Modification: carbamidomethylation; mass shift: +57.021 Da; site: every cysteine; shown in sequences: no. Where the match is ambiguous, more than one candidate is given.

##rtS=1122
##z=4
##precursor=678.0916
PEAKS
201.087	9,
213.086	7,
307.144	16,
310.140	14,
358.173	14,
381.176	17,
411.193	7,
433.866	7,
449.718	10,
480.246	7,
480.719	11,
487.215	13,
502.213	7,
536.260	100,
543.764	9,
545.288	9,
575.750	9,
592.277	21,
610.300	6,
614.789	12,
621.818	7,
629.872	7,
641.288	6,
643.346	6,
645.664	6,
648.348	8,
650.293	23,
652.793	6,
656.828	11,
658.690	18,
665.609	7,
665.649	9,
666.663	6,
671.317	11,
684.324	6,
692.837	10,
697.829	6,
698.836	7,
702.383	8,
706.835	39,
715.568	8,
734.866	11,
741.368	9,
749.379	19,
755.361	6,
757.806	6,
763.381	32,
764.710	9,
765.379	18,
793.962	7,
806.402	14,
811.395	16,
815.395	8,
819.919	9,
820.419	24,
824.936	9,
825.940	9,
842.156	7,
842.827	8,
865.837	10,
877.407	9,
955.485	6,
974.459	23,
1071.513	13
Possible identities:
* K[GG]DEPK[GG]SGEEALIIPPDAVAVDCK [40%]
Peak assignments: 201.087 int EA; 213.086 int PD; 307.144 y2; 310.140 int PPD; 358.173 b2; 381.176 int PPDA; 433.866 b10³⁺; 480.246 int PPDAV; 487.215 b3; 536.260 y10²⁺; 592.277 y5; 641.288 b10-H2O²⁺; 650.293 b10²⁺; 697.829 b11-H2O²⁺; 706.835 b11²⁺; 763.381 b12²⁺; 819.919 b13²⁺; 877.407 y8; 974.459 y9; 1071.513 y10

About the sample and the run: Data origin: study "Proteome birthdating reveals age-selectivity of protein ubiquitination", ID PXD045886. Taxon: Homo sapiens. Conditions of this sample: treatment: vehicle (DMSO). Digestion: trypsin. Instrument: Orbitrap Fusion Lumos, HCD.